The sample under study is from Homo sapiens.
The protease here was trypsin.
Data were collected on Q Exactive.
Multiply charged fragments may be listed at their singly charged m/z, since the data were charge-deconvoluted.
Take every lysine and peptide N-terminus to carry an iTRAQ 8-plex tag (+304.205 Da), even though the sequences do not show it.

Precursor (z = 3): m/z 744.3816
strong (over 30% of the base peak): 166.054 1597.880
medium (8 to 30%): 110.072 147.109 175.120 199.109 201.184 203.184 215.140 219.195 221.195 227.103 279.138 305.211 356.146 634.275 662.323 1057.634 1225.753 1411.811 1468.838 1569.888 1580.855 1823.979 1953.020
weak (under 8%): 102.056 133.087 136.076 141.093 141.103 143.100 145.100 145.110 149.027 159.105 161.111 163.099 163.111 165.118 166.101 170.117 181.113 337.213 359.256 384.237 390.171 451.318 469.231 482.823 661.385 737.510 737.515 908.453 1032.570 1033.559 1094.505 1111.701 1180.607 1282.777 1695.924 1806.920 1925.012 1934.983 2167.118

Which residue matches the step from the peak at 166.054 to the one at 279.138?
Gap 113.084: leucine or isoleucine (L/I), residue mass 113.084.

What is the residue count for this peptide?
14 residues long.

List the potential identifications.
1. KLNFNGEGEPEELM(ox) - 0.99

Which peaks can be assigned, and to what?
102.056 E immonium | 166.054 y1 | 199.109 internal EP-CO | 215.140 y2-CH4SO | 227.103 internal EP | 279.138 y2 | 305.211 intact tag | 356.146 internal EPE | 390.171 y3-H2O | 469.231 internal PEEL | 482.823 b3++ | 634.275 y5 | 737.515 b1 | 1033.559 b13++ | 1111.701 b4 | 1225.753 b5 | 1282.777 b6 | 1411.811 b7 | 1468.838 b8 | 1569.888 a9 | 1580.855 b9-NH3 | 1597.880 b9 | 1823.979 b11 | 1925.012 a12 | 1953.020 b12

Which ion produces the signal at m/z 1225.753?
You are looking at b5 at m/z 1225.753, which corresponds to the first 5 residues (KLNFN), charge 1+.

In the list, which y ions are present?
y1, y2 and y5.